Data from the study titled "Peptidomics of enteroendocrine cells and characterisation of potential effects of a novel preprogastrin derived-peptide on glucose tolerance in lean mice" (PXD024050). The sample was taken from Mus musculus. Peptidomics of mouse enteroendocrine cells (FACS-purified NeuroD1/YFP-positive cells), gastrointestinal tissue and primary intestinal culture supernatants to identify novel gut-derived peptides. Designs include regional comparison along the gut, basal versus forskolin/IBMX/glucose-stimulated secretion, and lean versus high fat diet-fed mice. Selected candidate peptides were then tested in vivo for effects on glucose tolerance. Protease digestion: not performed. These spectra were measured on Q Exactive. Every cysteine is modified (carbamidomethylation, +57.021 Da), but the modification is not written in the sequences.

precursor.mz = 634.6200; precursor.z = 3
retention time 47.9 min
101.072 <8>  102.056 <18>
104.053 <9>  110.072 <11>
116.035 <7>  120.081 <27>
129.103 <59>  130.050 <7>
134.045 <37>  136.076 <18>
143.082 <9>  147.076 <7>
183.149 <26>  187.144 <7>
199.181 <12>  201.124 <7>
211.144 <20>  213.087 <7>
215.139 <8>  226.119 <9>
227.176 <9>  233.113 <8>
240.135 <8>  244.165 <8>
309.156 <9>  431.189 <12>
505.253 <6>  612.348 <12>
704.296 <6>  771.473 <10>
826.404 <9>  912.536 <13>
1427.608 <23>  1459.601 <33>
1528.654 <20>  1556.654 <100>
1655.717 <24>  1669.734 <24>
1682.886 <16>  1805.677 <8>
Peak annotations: 134.045 is y1, 233.113 is y2, 211.144 is b2, 1669.734 is b15, 116.035 is y1-H2O, 183.149 is a2, 102.056 is imm. E, 104.053 is imm. M
Peptide call: IPPLEGDEDASRMEEVD
Chance of being right: 60%
Other possibilities: another sequence or form (confidence 40%)
Precursor neutral mass: 1900.838 Da